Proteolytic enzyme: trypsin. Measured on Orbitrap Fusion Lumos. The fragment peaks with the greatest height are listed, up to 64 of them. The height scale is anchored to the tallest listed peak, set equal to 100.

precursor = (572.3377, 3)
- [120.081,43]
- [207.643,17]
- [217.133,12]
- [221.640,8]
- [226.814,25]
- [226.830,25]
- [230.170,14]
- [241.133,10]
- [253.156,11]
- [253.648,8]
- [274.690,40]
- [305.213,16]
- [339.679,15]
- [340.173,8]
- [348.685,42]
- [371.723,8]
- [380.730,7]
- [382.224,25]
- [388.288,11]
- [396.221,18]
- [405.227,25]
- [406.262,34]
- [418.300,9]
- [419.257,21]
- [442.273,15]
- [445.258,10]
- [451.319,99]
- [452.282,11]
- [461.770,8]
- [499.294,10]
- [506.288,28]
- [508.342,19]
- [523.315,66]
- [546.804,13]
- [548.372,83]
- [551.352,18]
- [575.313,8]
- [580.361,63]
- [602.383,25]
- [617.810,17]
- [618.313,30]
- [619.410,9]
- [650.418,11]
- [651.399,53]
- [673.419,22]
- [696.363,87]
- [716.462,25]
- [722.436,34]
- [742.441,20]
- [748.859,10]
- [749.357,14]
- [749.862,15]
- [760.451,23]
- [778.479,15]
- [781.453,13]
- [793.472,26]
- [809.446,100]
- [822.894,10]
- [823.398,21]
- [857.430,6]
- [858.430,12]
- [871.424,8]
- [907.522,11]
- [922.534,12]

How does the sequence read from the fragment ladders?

A neutral mass of 1713.991 Da follows from the precursor at m/z 572.3377 with charge 3+.

The y ions, taken from the C-terminus, build up from water plus a proton (19.018):
y1 451.319: +432.301 = K(+304.21)
y2 580.361: +129.042 = E
y3 651.399: +71.038 = A
y4 722.436: +71.037 = A
y5 793.472: +71.036 = A
What is left from the last y ion to MH+: 921.53 = an open gap

Reading the b ions from the N-terminus, with a proton (1.007) as the start:
b1 419.257: +418.250 = N with the terminal +304.21
b2 506.288: +87.031 = S
b3 696.363: +190.075 = W(+3.99)
b4 809.446: +113.083 = L/I
b5 922.534: +113.088 = L/I

Result: (+304.21)-NSW(+3.99)LLAAAEK(+304.21), 1713.991 Da (calculated). The steps do not tell L from I, so the letters chosen there are not shown by the ladders.

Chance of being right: 90%
Ion assignments: cleaved tag at 305.21; b1 at 419.26; y1 at 451.32; b2 at 506.29; y2 at 580.36; y3 at 651.40; b3 at 696.36; y4 at 722.44; a4 at 781.45; y5 at 793.47; b4 at 809.45; b5 at 922.53